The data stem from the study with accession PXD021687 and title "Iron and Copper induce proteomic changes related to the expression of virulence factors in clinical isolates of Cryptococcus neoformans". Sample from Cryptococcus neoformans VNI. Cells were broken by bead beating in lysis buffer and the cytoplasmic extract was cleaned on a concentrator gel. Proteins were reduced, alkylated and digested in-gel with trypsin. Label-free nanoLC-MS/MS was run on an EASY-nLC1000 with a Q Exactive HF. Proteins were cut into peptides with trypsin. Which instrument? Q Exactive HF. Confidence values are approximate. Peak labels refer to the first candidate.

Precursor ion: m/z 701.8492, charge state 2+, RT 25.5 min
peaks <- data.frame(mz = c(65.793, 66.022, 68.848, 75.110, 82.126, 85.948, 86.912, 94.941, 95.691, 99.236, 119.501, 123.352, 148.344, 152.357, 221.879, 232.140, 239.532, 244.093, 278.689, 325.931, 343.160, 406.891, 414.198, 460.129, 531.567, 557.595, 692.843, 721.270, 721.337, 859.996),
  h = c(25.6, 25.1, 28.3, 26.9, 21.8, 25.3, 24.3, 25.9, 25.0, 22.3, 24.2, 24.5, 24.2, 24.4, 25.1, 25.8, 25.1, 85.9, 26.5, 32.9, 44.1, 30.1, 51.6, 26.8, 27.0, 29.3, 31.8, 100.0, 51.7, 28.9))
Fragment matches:
244.093: b2
414.198: b4
343.160: b3
692.843: p-H2O++
232.140: y2
Best candidate: ENVASQGKDELGR, probable
Calculated mass: 1401.6848 Da
Intensity explained: 24%
Bond coverage: 4 of 12
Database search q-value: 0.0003
Species: Cryptococcus neoformans
Measured neutral mass: 1401.684 Da
Stretches of unproven order: E1-N2, S5-L11, G12-R13